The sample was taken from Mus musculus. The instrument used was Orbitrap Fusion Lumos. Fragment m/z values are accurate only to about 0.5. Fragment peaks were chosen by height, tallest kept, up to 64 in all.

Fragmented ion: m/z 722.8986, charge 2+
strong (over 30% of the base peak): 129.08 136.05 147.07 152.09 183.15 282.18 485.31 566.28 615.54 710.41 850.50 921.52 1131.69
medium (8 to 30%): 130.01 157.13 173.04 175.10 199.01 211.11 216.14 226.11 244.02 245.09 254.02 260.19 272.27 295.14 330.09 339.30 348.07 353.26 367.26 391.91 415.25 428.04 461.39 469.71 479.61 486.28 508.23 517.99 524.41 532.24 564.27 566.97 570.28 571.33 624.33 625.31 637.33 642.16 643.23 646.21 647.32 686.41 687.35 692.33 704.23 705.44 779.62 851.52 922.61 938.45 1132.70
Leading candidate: SKPLAAS(ph)PKPGALK
Confidence in the match: high, 99%
Modified residues: phosphorylation on S7; Calculated mass: 1443.7851 Da; Source protein: Microtubule-associated protein 1B (Map1b, P14873); Order not shown by the fragments: S1-K2, P3-S7, P8-K9, P10-A12
Marked peaks: 129.08 (y1-H2O), 147.07 (y1), 199.01 (b2-NH3), 216.14 (b2), 260.19 (y2), 295.14 (b3-H2O), 485.31 (y5), 486.28 (y5 iso1), 517.99 (y11-H3PO4^2+), 615.54 (y12^2+), 637.33 (b7-H3PO4), 710.41 (y7), 850.50 (y9-H3PO4), 851.52 (y9-H3PO4 iso1), 921.52 (y10-H3PO4), 922.61 (y10-H3PO4 iso1), 1131.69 (y12-H3PO4)